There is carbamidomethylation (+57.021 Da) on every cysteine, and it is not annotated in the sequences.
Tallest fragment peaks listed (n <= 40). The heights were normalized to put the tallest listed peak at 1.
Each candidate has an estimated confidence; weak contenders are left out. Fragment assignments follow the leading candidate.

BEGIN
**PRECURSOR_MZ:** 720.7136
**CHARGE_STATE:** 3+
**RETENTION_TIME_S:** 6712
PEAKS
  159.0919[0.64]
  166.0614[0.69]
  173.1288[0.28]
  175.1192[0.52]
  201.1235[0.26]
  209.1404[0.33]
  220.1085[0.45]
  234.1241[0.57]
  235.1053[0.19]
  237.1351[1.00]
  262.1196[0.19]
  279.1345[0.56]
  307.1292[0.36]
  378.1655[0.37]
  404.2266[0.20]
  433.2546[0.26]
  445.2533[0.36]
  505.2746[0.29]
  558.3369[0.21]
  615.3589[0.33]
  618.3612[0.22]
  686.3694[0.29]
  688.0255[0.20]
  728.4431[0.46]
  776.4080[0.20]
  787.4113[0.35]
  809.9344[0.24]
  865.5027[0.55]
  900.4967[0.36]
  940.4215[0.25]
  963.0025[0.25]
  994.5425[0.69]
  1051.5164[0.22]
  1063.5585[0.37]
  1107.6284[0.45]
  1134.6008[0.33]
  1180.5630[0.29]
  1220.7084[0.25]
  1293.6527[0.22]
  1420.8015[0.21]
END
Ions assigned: 175.1192 is y1; 615.3589 is y5; 728.4431 is y6; 865.5027 is y7; 433.2546 is y7^2; 994.5425 is y8; 1107.6284 is y9; 1220.7084 is y10; 1420.8015 is y12; 237.1351 is b2; 940.4215 is b9; 209.1404 is a2
Peptide: VHGEMSVEALIEHLNNLVR
Posterior probability: 99%
Close rivals: none close
Mods: none | Formula: C93H154N28O29S | Precursor mass error: +1.5 ppm | Bonds covered: 9 of 18
Probably mixed in: NFELNIHLEGNFDLTGATR, 3+, precursor 721.03. Ions: 262.1196 is b2; 404.2266 is y4; 505.2746 is y5; 618.3612 is y6; 1051.5164 is y10; 1180.5630 is y11; 1293.6527 is y12

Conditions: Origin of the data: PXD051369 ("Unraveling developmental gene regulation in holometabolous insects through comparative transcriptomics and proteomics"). Species sampled: Bombyx mori. Enzyme: trypsin. Fragmentation by HCD; spectra measured on Orbitrap Exploris 480.